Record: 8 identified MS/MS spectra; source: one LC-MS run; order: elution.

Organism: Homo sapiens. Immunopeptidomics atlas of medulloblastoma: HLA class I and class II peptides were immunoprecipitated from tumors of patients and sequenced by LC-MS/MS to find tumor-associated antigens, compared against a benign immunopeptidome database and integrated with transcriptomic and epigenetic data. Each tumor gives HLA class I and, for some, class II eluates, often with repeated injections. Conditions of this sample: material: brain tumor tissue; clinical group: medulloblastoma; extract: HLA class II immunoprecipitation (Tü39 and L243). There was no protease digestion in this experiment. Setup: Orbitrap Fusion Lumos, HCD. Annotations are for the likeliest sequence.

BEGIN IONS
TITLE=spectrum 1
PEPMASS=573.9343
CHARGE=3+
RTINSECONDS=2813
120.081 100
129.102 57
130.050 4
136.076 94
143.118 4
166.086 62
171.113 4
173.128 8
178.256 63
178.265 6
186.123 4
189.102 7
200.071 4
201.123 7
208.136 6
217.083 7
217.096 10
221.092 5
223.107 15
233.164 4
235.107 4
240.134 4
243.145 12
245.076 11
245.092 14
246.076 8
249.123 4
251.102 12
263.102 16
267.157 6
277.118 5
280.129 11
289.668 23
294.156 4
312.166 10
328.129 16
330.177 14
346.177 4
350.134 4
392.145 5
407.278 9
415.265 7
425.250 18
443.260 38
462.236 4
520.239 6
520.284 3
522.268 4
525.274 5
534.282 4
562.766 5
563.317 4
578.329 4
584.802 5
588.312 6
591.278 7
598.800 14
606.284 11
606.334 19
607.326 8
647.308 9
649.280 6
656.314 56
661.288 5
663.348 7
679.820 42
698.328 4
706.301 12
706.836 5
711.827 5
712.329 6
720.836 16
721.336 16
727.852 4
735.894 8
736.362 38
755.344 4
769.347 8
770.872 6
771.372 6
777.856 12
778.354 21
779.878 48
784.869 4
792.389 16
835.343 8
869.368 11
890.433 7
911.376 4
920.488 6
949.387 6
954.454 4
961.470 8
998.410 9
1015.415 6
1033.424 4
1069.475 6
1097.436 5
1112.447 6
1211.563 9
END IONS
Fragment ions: 166.086 [y1] | 280.129 [y2] | 243.145 [b3] | 330.177 [b4] | 443.260 [b5] | 663.348 [b7] | 792.389 [b8] | 920.488 [b9] | 534.282 [b10(2+)] | 598.800 [b11(2+)] | 656.314 [b12(2+)] | 720.836 [b13(2+)] | 777.856 [b14(2+)] | 263.102 [y2-NH3] | 392.145 [y3-NH3] | 911.376 [y7-NH3] | 1097.436 [y9-NH3] | 312.166 [b4-H2O] | 425.250 [b5-H2O] | 588.312 [b6-H2O] | 525.274 [b10-H2O(2+)] | 647.308 [b12-H2O(2+)] | 711.827 [b13-H2O(2+)] | 712.329 [b13-NH3(2+)] | 769.347 [b14-NH3(2+)] | 415.265 [a5] | 173.128 [int. SI-CO] | 186.123 [int. GK] | 201.123 [int. SI] | 217.083 [int. ED-CO] | 221.092 [int. YG] | 245.076 [int. ED] | 249.123 [int. FE-CO] | 277.118 [int. FE] | 350.134 [int. YGE] | 462.236 [int. GEKF] | 520.239 [int. KFED] | 120.081 [imm(F)] | 136.076 [imm(Y)] | 721.336 [b13(2+) iso1] | 778.354 [b14(2+) iso1]
Candidates:
- GGKSIYGEKFEDENF	99%

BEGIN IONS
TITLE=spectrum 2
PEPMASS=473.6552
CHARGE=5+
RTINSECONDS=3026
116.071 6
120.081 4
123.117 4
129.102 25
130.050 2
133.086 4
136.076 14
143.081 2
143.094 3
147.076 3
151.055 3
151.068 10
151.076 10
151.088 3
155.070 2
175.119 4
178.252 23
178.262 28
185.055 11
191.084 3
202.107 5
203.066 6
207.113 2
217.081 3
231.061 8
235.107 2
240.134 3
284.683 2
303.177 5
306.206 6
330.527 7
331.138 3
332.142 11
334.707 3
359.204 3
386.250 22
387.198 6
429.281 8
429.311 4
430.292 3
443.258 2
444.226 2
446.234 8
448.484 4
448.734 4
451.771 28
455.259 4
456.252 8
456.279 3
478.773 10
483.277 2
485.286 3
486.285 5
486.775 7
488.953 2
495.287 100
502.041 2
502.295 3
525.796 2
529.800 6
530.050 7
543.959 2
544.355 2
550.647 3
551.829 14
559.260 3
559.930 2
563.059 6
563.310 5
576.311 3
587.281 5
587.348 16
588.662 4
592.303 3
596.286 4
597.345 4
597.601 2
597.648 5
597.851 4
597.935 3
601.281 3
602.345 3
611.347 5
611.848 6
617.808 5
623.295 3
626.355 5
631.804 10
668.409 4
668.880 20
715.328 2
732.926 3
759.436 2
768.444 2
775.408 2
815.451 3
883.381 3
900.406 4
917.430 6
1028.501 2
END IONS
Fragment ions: 175.119 [y1] | 303.177 [y3] | 544.355 [y5] | 386.250 [y7(2+)] | 451.771 [y8(2+)] | 495.287 [y9(2+)] | 330.527 [y9(3+)] | 551.829 [y10(2+)] | 587.348 [y11(2+)] | 668.880 [y12(2+)] | 732.926 [y13(2+)] | 488.953 [y13(3+)] | 768.444 [y14(2+)] | 550.647 [y15(3+)] | 588.662 [y16(3+)] | 626.355 [y17(3+)] | 231.061 [b2] | 601.281 [b5] | 715.328 [b6] | 900.406 [b8] | 1028.501 [b9] | 596.286 [b10(2+)] | 631.804 [b11(2+)] | 443.258 [y8-NH3(2+)] | 486.285 [y9-H2O(2+)] | 486.775 [y9-NH3(2+)] | 759.436 [y14-H2O(2+)] | 883.381 [b8-NH3] | 587.281 [b10-H2O(2+)] | 623.295 [b11-NH3(2+)] | 203.066 [a2] | 207.113 [int. YA-CO] | 235.107 [int. YA] | 136.076 [imm(Y)]
Candidates:
- DDEKLNNAKYAISMARKIGAR	99%

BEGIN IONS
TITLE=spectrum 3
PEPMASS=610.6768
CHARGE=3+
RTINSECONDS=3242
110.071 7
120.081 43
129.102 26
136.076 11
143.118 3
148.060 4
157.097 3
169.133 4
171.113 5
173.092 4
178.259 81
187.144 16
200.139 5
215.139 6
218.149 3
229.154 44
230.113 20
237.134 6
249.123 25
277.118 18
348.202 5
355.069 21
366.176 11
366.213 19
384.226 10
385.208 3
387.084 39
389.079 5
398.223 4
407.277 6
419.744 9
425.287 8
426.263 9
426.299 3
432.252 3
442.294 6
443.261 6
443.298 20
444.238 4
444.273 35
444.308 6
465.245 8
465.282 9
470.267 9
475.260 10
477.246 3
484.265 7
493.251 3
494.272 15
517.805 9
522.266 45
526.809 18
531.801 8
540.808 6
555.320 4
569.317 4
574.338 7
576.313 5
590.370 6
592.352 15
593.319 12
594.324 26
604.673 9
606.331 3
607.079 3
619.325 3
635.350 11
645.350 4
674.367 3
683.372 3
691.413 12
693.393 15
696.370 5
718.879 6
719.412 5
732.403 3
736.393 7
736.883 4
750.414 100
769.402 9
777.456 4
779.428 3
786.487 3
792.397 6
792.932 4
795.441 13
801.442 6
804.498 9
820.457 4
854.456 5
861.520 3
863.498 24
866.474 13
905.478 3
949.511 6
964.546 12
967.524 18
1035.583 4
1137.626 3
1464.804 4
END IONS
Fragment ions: 229.154 [y2] | 366.213 [y3] | 465.282 [y4] | 594.324 [y5] | 693.393 [y6] | 750.414 [y7] | 863.498 [y8] | 432.252 [y8(2+)] | 964.546 [y9] | 1035.583 [y10] | 777.456 [y14(2+)] | 277.118 [b2] | 696.370 [b5] | 795.441 [b6] | 398.223 [b6(2+)] | 866.474 [b7] | 967.524 [b8] | 484.265 [b8(2+)] | 540.808 [b9(2+)] | 1137.626 [b10] | 569.317 [b10(2+)] | 683.372 [b12(2+)] | 1464.804 [b13] | 801.442 [b14(2+)] | 348.202 [y3-H2O] | 576.313 [y5-H2O] | 732.403 [y7-H2O] | 949.511 [b8-H2O] | 475.260 [b8-H2O(2+)] | 531.801 [b9-H2O(2+)] | 674.367 [b12-H2O(2+)] | 249.123 [a2] | 604.673 [parent-H2O(3+)] | 129.102 [int. GV-CO] | 143.118 [int. VA-CO] | 157.097 [int. GV] | 171.113 [int. VA] | 173.092 [int. AT] | 187.144 [int. TL-CO] | 215.139 [int. TL] | 237.134 [int. VH] | 366.176 [int. EVH] | 385.208 [int. GVEV] | 465.245 [int. VEVH] | 110.071 [imm(H)] | 120.081 [imm(F)] | 136.076 [imm(Y)]
Candidates:
- FEKKYVATLGVEVHPL	99%

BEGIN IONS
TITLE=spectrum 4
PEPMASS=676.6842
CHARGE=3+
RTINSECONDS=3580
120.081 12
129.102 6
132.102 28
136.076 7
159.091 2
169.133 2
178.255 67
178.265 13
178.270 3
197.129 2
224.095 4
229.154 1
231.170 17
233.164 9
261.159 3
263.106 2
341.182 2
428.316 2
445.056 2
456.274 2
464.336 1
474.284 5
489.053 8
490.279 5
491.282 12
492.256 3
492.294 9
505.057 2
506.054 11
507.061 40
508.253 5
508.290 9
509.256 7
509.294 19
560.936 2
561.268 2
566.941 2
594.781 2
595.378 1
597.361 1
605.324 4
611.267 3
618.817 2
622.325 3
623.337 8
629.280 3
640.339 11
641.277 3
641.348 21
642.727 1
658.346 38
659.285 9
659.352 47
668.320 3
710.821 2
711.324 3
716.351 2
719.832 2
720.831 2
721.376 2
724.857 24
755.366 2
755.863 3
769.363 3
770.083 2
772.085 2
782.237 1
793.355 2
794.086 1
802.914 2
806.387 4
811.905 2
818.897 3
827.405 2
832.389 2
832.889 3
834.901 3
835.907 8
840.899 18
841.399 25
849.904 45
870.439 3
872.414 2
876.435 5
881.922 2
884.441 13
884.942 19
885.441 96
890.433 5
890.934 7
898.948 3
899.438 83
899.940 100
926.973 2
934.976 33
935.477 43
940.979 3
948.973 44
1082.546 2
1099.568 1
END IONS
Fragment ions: 132.102 [y1] | 231.170 [y2] | 802.914 [y13(2+)] | 884.441 [y14(2+)] | 940.979 [y15(2+)] | 261.159 [b2] | 1099.568 [b8] | 618.817 [b9(2+)] | 724.857 [b11(2+)] | 806.387 [b12(2+)] | 849.904 [b13(2+)] | 899.438 [b14(2+)] | 948.973 [b15(2+)] | 1082.546 [b8-NH3] | 840.899 [b13-H2O(2+)] | 890.433 [b14-H2O(2+)] | 233.164 [a2] | 120.081 [imm(F)] | 136.076 [imm(Y)] | 841.399 [b13-H2O(2+) iso1] | 884.942 [y14(2+) iso1] | 890.934 [b14-H2O(2+) iso1] | 899.940 [b14(2+) iso1]
Candidates:
- FLYEYARRHPDYSVVL	99%

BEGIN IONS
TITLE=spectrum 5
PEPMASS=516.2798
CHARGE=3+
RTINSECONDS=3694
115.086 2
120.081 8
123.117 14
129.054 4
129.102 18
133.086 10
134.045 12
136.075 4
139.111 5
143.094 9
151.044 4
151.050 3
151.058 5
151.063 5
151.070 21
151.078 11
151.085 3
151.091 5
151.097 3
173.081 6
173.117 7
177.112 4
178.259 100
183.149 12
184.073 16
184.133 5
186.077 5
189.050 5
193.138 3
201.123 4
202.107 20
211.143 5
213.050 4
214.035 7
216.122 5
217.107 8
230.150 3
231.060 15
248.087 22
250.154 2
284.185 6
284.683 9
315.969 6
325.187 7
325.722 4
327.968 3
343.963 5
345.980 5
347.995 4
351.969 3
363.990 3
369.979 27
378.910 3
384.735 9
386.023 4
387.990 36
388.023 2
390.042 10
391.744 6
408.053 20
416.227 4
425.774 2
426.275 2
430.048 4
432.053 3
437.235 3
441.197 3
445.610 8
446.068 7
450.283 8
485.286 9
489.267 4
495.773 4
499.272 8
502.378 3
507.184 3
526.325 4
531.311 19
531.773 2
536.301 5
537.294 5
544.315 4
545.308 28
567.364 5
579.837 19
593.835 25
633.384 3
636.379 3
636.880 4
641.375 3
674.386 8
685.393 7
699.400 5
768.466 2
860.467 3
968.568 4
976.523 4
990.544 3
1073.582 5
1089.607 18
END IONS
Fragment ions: 134.045 [y1] | 248.087 [y2] | 230.150 [b2] | 416.227 [b3] | 976.523 [b8] | 1089.607 [b9] | 545.308 [b9(2+)] | 593.835 [b10(2+)] | 231.060 [y2-NH3] | 441.197 [y4-NH3] | 536.301 [b9-H2O(2+)] | 641.375 [b11-H2O(2+)] | 120.081 [imm(F)]
Candidates:
- KTWKFVEGLPIND	99%

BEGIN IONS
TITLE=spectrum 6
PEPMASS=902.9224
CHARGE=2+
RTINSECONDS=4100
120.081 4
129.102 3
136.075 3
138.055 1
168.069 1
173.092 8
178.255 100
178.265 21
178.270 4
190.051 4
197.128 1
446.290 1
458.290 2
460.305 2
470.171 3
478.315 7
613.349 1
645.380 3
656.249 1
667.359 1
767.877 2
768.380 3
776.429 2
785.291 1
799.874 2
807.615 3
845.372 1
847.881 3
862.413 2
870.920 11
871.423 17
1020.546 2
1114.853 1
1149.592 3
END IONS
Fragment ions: 776.429 [y7] | 1020.546 [y9] | 1149.592 [y10] | 470.171 [b5] | 656.249 [b6] | 785.291 [b7] | 799.874 [b14(2+)] | 870.920 [parent-CH4SO(2+)] | 871.423 [parent-CH4SO(2+) iso1]
Candidates:
- [Gln->pyro-Glu]-QPM[Oxidation]GGWEMIRKIGDTS	90%

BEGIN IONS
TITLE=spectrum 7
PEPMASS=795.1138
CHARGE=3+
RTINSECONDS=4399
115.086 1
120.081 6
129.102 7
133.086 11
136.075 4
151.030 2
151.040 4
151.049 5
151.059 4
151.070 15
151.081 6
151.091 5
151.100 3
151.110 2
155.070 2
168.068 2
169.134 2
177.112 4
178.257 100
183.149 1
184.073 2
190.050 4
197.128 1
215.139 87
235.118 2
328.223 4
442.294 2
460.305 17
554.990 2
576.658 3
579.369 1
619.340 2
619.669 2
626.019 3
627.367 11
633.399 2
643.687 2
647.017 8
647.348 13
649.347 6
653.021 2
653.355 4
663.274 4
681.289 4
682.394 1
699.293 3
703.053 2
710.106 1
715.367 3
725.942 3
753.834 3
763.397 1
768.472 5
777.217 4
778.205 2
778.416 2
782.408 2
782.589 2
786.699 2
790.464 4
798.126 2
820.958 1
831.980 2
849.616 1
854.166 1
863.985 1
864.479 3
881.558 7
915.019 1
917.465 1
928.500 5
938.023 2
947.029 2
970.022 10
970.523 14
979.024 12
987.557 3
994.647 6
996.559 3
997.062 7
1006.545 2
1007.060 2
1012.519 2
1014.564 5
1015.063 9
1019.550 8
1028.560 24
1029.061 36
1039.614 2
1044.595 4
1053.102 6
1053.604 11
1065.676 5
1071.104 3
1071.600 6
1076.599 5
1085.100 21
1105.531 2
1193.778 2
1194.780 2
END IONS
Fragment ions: 215.139 [y2] | 328.223 [y3] | 768.472 [b7] | 881.558 [b8] | 994.647 [b9] | 1065.676 [b10] | 1193.778 [b11] | 725.942 [b14(2+)] | 790.464 [b15(2+)] | 863.985 [b16(2+)] | 928.500 [b17(2+)] | 979.024 [b18(2+)] | 1028.560 [b19(2+)] | 1085.100 [b20(2+)] | 197.128 [y2-H2O] | 970.022 [b18-H2O(2+)] | 1019.550 [b19-H2O(2+)] | 1076.599 [b20-NH3(2+)] | 970.523 [b18-H2O(2+) iso1] | 1029.061 [b19(2+) iso1] | 1194.780 [b11 iso1]
Candidates:
- [Acetyl]-ASKRALVILAKGAEEM[Oxidation]ETVIPV	95%

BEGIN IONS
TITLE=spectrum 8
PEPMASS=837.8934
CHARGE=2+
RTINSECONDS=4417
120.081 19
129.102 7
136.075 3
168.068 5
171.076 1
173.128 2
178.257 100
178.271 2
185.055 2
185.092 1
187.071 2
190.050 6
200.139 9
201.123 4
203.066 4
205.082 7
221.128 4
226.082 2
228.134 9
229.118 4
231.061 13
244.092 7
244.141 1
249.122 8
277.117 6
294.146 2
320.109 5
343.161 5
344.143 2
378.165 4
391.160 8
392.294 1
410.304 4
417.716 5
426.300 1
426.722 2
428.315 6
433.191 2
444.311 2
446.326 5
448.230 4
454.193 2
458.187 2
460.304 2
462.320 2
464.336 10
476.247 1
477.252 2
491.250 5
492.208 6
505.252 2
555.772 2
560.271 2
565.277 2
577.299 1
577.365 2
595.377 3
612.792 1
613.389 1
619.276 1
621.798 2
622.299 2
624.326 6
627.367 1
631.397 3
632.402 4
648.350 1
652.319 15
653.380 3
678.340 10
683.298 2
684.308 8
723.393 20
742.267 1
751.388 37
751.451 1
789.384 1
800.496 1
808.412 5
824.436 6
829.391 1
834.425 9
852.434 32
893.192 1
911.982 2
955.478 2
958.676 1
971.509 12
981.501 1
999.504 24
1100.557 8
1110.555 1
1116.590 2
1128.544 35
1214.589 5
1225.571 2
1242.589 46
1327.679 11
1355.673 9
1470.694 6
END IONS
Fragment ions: 205.082 [y2] | 320.109 [y3] | 433.191 [y4] | 244.141 [b2] | 448.230 [b4] | 505.252 [b5] | 652.319 [b6] | 751.388 [b7] | 852.434 [b8] | 426.722 [b8(2+)] | 999.504 [b9] | 1128.544 [b10] | 1242.589 [b11] | 621.798 [b11(2+)] | 1355.673 [b12] | 678.340 [b12(2+)] | 1470.694 [b13] | 187.071 [y2-H2O] | 834.425 [b8-H2O] | 417.716 [b8-H2O(2+)] | 981.501 [b9-H2O] | 491.250 [b9-H2O(2+)] | 555.772 [b10-H2O(2+)] | 1225.571 [b11-NH3] | 612.792 [b11-H2O(2+)] | 624.326 [a6] | 723.393 [a7] | 824.436 [a8] | 971.509 [a9] | 1100.557 [a10] | 1214.589 [a11] | 1327.679 [a12] | 173.128 [int. VT-CO] | 200.139 [int. NI-CO] | 201.123 [int. VT] | 203.066 [int. DD-CO] | 221.128 [int. TF-CO] | 226.082 [int. EN-H2O] | 228.134 [int. NI] | 229.118 [int. ID] | 231.061 [int. DD] | 244.092 [int. EN] | 249.122 [int. TF] | 277.117 [int. FE] | 343.161 [int. NID] | 344.143 [int. IDD] | 378.165 [int. TFE] | 391.160 [int. FEN] | 458.187 [int. NIDD] | 492.208 [int. TFEN] | 120.081 [imm(F)] | 622.299 [b11(2+) iso1]
Candidates:
- SRGFGFVTFENIDDA	99%